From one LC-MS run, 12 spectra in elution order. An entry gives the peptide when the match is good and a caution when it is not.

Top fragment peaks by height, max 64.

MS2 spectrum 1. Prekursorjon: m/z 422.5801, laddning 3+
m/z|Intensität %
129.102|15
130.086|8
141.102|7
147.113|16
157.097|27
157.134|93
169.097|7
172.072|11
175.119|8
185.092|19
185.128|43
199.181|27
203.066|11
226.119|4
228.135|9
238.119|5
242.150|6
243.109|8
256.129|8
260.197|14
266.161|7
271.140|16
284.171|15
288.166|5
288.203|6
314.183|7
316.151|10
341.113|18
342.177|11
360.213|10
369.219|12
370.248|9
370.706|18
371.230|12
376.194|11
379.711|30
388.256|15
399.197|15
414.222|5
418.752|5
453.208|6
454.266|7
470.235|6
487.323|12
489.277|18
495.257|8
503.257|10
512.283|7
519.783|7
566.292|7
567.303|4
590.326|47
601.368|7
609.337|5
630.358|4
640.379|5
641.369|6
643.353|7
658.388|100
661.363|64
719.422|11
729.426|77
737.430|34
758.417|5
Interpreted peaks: y1-H2O = 129.10; y1-NH3 = 130.09; y1 = 147.11; a2 = 199.18; y2-H2O = 266.16; y2 = 284.17; y6-H2O 2+ = 360.21; y6 2+ = 369.22; y3 = 399.20; y7 2+ = 418.75; y9 2+ = 519.78; y5 = 640.38; y6-H2O = 719.42; y6 = 737.43
Likeliest peptide: IISDVPLKDHK as its M+1 isotope
Estimated probability: 98%
Could also be: none found
Matched intensity: 18% | Bond coverage: 7 of 10 | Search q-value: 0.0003 | Neutral mass: 1264.718 Da (M+1 peak) | Residues whose order the peaks leave open: S3-D4, L7-K8

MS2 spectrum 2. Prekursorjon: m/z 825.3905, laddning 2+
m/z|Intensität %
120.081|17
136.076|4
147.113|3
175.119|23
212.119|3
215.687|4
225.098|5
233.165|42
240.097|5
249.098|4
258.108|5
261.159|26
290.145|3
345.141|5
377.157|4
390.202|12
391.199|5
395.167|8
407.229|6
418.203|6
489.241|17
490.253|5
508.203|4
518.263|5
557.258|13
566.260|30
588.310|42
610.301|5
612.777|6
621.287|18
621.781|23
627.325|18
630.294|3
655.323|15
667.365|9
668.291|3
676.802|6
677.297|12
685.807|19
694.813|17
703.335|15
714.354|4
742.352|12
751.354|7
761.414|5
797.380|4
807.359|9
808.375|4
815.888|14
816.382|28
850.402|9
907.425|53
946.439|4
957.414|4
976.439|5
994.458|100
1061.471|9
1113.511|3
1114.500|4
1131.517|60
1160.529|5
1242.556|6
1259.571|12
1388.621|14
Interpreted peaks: imm(F) = 120.08; y1 = 175.12; internal HS = 225.10; a2 = 233.17; internal EQ-H2O = 240.10; internal EQ = 258.11; b2 = 261.16; y2 = 290.15; internal EQH-H2O = 377.16; b3 = 390.20; internal EQH = 395.17; y3 = 418.20; y4 = 489.24; b4 = 518.26; y10-H2O 2+ = 557.26; y10 2+ = 566.26; y5 = 588.31; y11-H2O 2+ = 621.29; y11-NH3 2+ = 621.78; a5 = 627.33; y11 2+ = 630.29; b5 = 655.32; y12-H2O 2+ = 685.81; y12 2+ = 694.81; y6 = 703.34; a6 = 714.35; b6 = 742.35; y13 2+ = 751.35; parent-H2O 2+ = 815.89; parent-NH3 2+ = 816.38; y7 = 850.40; y8 = 907.43; b8 = 946.44; y9-H2O = 976.44; y9 = 994.46; b9 = 1061.47; y10-H2O = 1113.51; y10-NH3 = 1114.50; y10 = 1131.52; b10 = 1160.53; y11-NH3 = 1242.56; y11 = 1259.57; y12 = 1388.62
Likeliest peptide: FIEQHSGFDVAQDR as its M+1 isotope
Estimated probability: 99%
Could also be: none found
Matched intensity: 87% | Bond coverage: 13 of 13 | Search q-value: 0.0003 | Neutral mass: 1648.766 Da (M+1 peak) | Residues whose order the peaks leave open: none

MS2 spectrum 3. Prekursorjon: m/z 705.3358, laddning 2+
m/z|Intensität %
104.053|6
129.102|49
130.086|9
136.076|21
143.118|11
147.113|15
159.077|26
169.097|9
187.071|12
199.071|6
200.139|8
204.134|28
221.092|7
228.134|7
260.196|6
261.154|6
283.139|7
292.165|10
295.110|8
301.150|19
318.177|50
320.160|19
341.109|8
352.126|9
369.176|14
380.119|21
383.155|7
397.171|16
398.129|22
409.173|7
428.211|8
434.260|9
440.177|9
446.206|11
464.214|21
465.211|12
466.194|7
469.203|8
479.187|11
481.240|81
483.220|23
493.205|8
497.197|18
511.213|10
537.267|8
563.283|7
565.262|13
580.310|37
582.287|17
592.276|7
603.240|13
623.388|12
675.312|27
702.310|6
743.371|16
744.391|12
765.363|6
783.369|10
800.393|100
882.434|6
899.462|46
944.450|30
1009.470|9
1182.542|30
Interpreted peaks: y1-H2O = 129.10; y1-NH3 = 130.09; imm(Y) = 136.08; y1 = 147.11; internal GE-CO = 159.08; internal GE = 187.07; a3 = 200.14; y2 = 204.13; internal GY = 221.09; b3 = 228.13; y3-NH3 = 301.15; y3 = 318.18; internal VGY = 320.16; internal N(-nh3)GEV = 383.16; internal IN(-nh3)GE = 397.17; y4-NH3 = 464.21; y4 = 481.24; a6 = 483.22; b6-H2O = 493.21; b6 = 511.21; y5-NH3 = 563.28; y5 = 580.31; b7-H2O = 592.28; y6 = 743.37; y7-NH3 = 783.37; y7 = 800.39; y8-NH3 = 882.43; y8 = 899.46; y11 = 1182.54
Likeliest peptide: GGIN(-nh3)GEVGYVYNGK
Estimated probability: 70%
Could also be: none found
Neutral mass: 1408.657 Da

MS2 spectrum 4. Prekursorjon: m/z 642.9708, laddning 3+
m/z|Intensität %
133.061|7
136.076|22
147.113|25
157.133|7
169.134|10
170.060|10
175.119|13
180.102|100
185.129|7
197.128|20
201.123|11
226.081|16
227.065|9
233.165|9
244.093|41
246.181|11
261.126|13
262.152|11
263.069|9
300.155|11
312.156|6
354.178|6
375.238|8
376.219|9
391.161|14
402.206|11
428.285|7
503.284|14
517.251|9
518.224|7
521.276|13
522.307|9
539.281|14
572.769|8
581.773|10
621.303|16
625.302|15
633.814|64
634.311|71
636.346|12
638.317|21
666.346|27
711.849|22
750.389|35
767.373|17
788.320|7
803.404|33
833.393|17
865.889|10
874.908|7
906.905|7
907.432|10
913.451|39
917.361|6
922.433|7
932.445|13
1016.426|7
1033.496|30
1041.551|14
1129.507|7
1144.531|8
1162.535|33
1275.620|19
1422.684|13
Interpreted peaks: imm(Y) = 136.08; y1 = 147.11; b2-CH4SO = 197.13; y2 = 246.18; b2 = 261.13; b3-CH4SO = 312.16; internal DQF = 391.16; y6 2+ = 402.21; y4 = 503.28; y8 2+ = 517.25; y9-H2O 2+ = 572.77; y9 2+ = 581.77; parent-CH4SO 3+ = 621.30; y10 2+ = 638.32; y5 = 666.35; y11 2+ = 711.85; y12-NH3 2+ = 767.37; y6 = 803.40; y13 2+ = 833.39; y14-CH4SO 2+ = 874.91; y14 2+ = 906.91; y7 = 932.45; y8 = 1033.50; y9-H2O = 1144.53; y9 = 1162.54; y10 = 1275.62; y11 = 1422.68
Likeliest peptide: LM(ox)DQFLETEHYEQVK as its M+1 isotope
Estimated probability: 99%
Could also be: none found
Matched intensity: 41% | Bond coverage: 12 of 14 | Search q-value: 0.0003 | Neutral mass: 1925.891 Da (M+1 peak) | Residues whose order the peaks leave open: D3-Q4, E12-Q13

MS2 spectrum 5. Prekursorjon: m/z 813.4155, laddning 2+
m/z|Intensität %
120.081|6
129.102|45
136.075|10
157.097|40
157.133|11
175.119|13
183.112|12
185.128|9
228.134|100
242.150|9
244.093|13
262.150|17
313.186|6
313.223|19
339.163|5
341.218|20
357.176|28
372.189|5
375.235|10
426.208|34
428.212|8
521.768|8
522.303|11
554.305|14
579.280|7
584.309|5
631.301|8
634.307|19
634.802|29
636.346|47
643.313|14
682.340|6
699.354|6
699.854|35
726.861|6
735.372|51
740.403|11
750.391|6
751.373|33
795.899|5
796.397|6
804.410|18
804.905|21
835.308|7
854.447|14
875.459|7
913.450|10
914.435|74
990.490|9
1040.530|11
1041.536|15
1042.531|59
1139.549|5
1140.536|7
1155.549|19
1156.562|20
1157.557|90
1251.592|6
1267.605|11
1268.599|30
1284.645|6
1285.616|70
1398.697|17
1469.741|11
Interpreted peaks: imm(F) = 120.08; a2 = 129.10; imm(Y) = 136.08; b2 = 157.10; internal AL-CO = 157.13; y1 = 175.12; internal AL = 185.13; b3 = 228.13; internal LQ = 242.15; internal QD = 244.09; y2 = 262.15; internal ALQ = 313.19; a4 = 313.22; b4 = 341.22; internal LQD = 357.18; internal QDK = 372.19; y3 = 375.24; internal ALQD = 428.21; y8 2+ = 521.77; y4 = 522.30; y9 2+ = 579.28; b6 = 584.31; y10-H2O 2+ = 634.31; y10-NH3 2+ = 634.80; y5 = 636.35; y10 2+ = 643.31; y11 2+ = 699.85; y12-NH3 2+ = 726.86; y12 2+ = 735.37; y6 = 751.37; parent-H2O 2+ = 804.41; parent-NH3 2+ = 804.91; b8 = 875.46; y7 = 914.44; b9 = 990.49; y8 = 1042.53; y9-H2O = 1139.55; y9-NH3 = 1140.54; y9 = 1157.56; b11 = 1251.59; y10-H2O = 1267.61; y10-NH3 = 1268.60; y10 = 1285.62; y11 = 1398.70; y12 = 1469.74
Likeliest peptide: GVALQDKYN(deam)NFISR
Estimated probability: 99%
Could also be: none found
Matched intensity: 83% | Bond coverage: 12 of 13 | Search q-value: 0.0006 | Neutral mass: 1624.816 Da | Residues whose order the peaks leave open: G1-V2

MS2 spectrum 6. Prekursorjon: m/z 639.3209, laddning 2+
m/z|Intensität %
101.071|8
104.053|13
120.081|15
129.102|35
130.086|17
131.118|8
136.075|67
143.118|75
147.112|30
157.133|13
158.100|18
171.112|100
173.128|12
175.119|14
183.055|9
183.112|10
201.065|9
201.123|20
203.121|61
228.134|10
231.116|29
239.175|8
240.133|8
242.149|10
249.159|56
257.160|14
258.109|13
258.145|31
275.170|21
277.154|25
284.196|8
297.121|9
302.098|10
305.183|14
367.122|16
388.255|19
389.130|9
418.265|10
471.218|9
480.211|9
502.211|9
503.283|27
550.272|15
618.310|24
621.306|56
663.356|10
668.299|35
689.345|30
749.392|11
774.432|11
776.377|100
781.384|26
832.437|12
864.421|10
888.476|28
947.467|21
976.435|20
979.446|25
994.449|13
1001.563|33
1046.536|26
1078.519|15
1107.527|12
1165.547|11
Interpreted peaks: imm(Q) = 101.07; y1-H2O = 129.10; y1-NH3 = 130.09; a2 = 143.12; y1 = 147.11; b2 = 171.11; y2-H2O = 257.16; y2-NH3 = 258.15; y2 = 275.17; b3 = 284.20; internal ADD = 302.10; y3 = 388.26; internal SADD = 389.13; y4 = 503.28; y5 = 618.31; y6 = 689.35; y7 = 776.38; y8-H2O = 976.44; y8 = 994.45; y9 = 1107.53
Likeliest peptide: VALW(diox)SADDLQK
Estimated probability: 90%
Could also be: none found
Matched intensity: 42% | Bond coverage: 9 of 10 | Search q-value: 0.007 | Neutral mass: 1276.627 Da | Residues whose order the peaks leave open: V1-A2

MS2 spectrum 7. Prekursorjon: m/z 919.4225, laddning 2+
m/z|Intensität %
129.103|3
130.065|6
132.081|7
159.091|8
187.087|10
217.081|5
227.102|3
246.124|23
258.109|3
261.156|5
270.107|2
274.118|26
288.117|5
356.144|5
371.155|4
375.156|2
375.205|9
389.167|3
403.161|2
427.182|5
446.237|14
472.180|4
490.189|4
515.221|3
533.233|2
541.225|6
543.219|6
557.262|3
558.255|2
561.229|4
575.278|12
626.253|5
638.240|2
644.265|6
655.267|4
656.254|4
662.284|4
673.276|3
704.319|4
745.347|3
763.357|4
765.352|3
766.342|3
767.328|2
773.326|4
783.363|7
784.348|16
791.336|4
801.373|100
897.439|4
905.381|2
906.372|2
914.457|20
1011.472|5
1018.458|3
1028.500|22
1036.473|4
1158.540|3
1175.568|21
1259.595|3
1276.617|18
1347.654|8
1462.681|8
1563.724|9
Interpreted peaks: y1-H2O = 129.10; imm(W) = 159.09; internal TD = 217.08; internal PE = 227.10; a2 = 246.12; y2 = 261.16; internal TDA-H2O = 270.11; b2 = 274.12; internal TDA = 288.12; internal PEE = 356.14; internal FNL = 375.21; internal TDAT = 389.17; internal WTD = 403.16; internal PEEA = 427.18; y4 = 446.24; b4-H2O = 472.18; b4 = 490.19; a5 = 533.23; internal PEEAN = 541.23; b5-H2O = 543.22; y5-H2O = 557.26; y5-NH3 = 558.26; b5 = 561.23; y5 = 575.28; b6-H2O = 644.27; internal PEEANN = 655.27; b6 = 662.28; y6 = 704.32; y7-H2O = 783.36; y7-NH3 = 784.35; b7-H2O = 791.34; y7 = 801.37; y8-NH3 = 897.44; b8-H2O = 905.38; y8 = 914.46; y9-NH3 = 1011.47; b9-H2O = 1018.46; y9 = 1028.50; b9 = 1036.47; y10-NH3 = 1158.54; y10 = 1175.57; y11-NH3 = 1259.60; y11 = 1276.62; y12 = 1347.65; y13 = 1462.68; y14 = 1563.72
Likeliest peptide: SWTDATFNLPEEANNK as its M+1 isotope
Estimated probability: 99%
Could also be: none found
Matched intensity: 86% | Bond coverage: 12 of 15 | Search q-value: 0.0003 | Neutral mass: 1836.830 Da (M+1 peak) | Residues whose order the peaks leave open: S1-W2, A13-N14, N15-K16

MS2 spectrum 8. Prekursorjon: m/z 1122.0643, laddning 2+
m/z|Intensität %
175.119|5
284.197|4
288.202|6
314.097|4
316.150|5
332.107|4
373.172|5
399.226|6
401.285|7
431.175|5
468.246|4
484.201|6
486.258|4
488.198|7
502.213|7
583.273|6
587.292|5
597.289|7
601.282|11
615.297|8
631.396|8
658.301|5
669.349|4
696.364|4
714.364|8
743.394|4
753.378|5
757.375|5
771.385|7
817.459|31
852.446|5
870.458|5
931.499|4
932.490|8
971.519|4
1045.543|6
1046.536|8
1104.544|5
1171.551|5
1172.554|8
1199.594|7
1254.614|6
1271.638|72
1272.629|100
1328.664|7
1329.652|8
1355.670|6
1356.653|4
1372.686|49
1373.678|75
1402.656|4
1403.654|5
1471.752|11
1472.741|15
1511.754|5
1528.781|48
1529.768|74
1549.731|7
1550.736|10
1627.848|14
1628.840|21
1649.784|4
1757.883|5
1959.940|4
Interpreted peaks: y1 = 175.12; b3 = 284.20; y2 = 288.20; internal DSE-H2O = 314.10; internal IDS = 316.15; internal DSE = 332.11; internal SEVG = 373.17; b4 = 399.23; y3 = 401.29; internal DSEV = 431.18; b5-H2O = 468.25; b5 = 486.26; b6-H2O = 597.29; b6 = 615.30; y5 = 631.40; b7-H2O = 696.36; b7 = 714.36; a8 = 743.39; b8-H2O = 753.38; b8 = 771.39; y7 = 817.46; b9-H2O = 852.45; b9 = 870.46; y8 = 932.49; b10 = 971.52; y9 = 1046.54; y11-H2O = 1254.61; y11 = 1272.63; y12-H2O = 1355.67; y12-NH3 = 1356.65; y12 = 1373.68; y13 = 1472.74; y14-H2O = 1511.75; y14 = 1529.77; y15 = 1628.84; y16 = 1757.88; y18 = 1959.94
Likeliest peptide: GIIDSEVGVTPENN(deam)GEMVILR
Estimated probability: 90%
Could also be: none found
Matched intensity: 59% | Bond coverage: 15 of 20 | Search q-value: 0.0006 | Neutral mass: 2242.114 Da | Residues whose order the peaks leave open: G1-I3, P11-E12, G15-E16, M17-V18

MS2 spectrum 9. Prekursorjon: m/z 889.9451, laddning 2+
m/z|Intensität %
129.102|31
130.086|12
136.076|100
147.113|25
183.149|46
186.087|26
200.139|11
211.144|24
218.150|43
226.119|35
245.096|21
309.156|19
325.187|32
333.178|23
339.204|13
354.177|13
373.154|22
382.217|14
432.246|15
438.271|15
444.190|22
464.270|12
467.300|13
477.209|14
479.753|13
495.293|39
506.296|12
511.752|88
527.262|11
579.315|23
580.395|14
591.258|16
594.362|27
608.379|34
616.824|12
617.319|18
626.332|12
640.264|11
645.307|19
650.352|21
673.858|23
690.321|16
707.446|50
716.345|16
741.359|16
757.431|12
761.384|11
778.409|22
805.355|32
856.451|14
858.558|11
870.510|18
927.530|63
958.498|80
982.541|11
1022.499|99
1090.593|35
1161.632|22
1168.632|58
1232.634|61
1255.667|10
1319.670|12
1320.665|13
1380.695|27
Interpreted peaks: no ion series assigned
Likeliest peptide: none found
Neutral mass: 1777.876 Da

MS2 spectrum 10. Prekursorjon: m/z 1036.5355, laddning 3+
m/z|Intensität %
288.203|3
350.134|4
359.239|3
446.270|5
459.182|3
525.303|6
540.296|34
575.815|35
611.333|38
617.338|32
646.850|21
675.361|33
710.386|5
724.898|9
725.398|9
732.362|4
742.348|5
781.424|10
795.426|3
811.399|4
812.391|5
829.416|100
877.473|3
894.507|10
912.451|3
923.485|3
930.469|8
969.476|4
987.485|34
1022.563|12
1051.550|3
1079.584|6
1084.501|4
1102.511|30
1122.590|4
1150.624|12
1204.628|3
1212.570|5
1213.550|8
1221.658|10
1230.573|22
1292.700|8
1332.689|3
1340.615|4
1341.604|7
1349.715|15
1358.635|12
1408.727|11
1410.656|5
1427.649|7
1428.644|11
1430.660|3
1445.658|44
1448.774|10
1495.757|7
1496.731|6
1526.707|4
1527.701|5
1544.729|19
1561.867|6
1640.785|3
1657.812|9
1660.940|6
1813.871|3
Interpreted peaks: y2 = 288.20; y3 = 359.24; y4 = 446.27; internal SQQD = 459.18; b5 = 525.30; y6 = 617.34; b7 = 710.39; y7 = 732.36; b8 = 781.42; y8-H2O = 811.40; y8-NH3 = 812.39; y8 = 829.42; b9-NH3 = 877.47; b9 = 894.51; y9-H2O = 912.45; y9 = 930.47; y10-H2O = 969.48; y10 = 987.49; b10 = 1022.56; b11 = 1079.58; y11-H2O = 1084.50; y11 = 1102.51; b12 = 1150.62; b13-NH3 = 1204.63; y12-H2O = 1212.57; y12-NH3 = 1213.55; b13 = 1221.66; y12 = 1230.57; b14 = 1292.70; b15-NH3 = 1332.69; y13-H2O = 1340.62; y13-NH3 = 1341.60; b15 = 1349.72; y13 = 1358.64; y14-H2O = 1427.65; y14-NH3 = 1428.64; y14 = 1445.66; b16 = 1448.77; y15-H2O = 1526.71; y15-NH3 = 1527.70; y15 = 1544.73; b17 = 1561.87; y16-NH3 = 1640.79; y16 = 1657.81; b18 = 1660.94
Likeliest peptide: VPTNIGQALQGAAAGVLVSQQDGTPDGNSAIR as its M+2 isotope
Estimated probability: 99%
Could also be: none found
Matched intensity: 69% | Bond coverage: 24 of 31 | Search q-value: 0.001 | Neutral mass: 3106.585 Da (M+2 peak) | Residues whose order the peaks leave open: V1-I5, G6-Q7, G27-N28, I31-R32

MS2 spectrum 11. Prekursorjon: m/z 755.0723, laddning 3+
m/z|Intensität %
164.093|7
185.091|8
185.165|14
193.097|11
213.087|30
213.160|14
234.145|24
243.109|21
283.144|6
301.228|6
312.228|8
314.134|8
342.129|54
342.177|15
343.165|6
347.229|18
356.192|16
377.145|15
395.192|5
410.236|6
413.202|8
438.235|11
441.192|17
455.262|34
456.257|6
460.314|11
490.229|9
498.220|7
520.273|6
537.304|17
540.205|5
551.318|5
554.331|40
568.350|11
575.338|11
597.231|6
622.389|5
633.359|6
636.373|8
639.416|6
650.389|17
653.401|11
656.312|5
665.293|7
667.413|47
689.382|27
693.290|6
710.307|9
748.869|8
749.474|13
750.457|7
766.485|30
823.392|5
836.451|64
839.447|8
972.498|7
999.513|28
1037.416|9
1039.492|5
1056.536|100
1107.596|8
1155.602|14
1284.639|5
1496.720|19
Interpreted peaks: internal PD-CO = 185.09; a2 = 185.17; internal PD = 213.09; b2 = 213.16; y2 = 234.15; internal NQ = 243.11; b3 = 312.23; internal PDE = 342.13; internal VNQ = 342.18; y3 = 347.23; internal NQI = 356.19; internal FND = 377.15; internal IVNQ = 455.26; y4 = 460.31; internal FNDI = 490.23; internal PDEVG = 498.22; b5-NH3 = 537.30; internal YFND = 540.21; b5 = 554.33; y5 = 575.34; a6 = 639.42; b6-NH3 = 650.39; b6 = 667.41; y6 = 689.38; y13 2+ = 748.87; b7 = 766.49; y7 = 836.45; y8 = 999.51; y9 = 1056.54; b10 = 1107.60; y10 = 1155.60; y11 = 1284.64; y13 = 1496.72
Likeliest peptide: VIVNQIVPDEVGYFNDIISK as its M+1 isotope
Estimated probability: 99%
Could also be: none found
Matched intensity: 76% | Bond coverage: 15 of 19 | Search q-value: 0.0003 | Neutral mass: 2262.195 Da (M+1 peak) | Residues whose order the peaks leave open: V1-I2, N4-Q5, P8-D9, S19-K20

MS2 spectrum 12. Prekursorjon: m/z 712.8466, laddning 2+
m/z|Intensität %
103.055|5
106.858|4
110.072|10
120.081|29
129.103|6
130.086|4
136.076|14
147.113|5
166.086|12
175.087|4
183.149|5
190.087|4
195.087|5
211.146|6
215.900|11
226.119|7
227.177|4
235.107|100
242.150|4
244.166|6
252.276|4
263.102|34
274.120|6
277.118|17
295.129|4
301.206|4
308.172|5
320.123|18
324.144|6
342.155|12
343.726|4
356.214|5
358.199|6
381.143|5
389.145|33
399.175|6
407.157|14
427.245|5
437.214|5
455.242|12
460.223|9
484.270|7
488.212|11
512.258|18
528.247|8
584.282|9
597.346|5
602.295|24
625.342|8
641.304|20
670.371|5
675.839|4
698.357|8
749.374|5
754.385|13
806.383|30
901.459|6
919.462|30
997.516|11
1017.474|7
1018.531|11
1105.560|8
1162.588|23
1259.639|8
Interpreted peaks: imm(H) = 110.07; imm(F) = 120.08; y1 = 166.09; internal HG = 195.09; a2 = 235.11; b2 = 263.10; y2-H2O = 277.12; y2 = 295.13; internal HGL = 308.17; b3 = 320.12; internal GFH = 342.16; b4-H2O = 389.15; internal GFHG = 399.18; b4 = 407.16; internal HGLE = 437.21; internal LGFH = 455.24; b5-H2O = 488.21; y5-H2O = 584.28; y5 = 602.30; y6 = 749.37; y7 = 806.38; y8-H2O = 901.46; y8 = 919.46; b10 = 1017.47; y9 = 1018.53; y10 = 1105.56; y11 = 1162.59
Likeliest peptide: DFGSVLGFHGLEF
Estimated probability: 99%
Could also be: none found
Matched intensity: 65% | Bond coverage: 10 of 12 | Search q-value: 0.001 | Neutral mass: 1423.679 Da | Residues whose order the peaks leave open: D1-F2, H9-G10

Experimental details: Taxon: Segatella baroniae B14. Sample details: strain: B14; material: cells; medium: M2-B. Enzyme used for proteolysis: trypsin. Tandem mass spectra were obtained on Q Exactive HF by means of HCD fragmentation.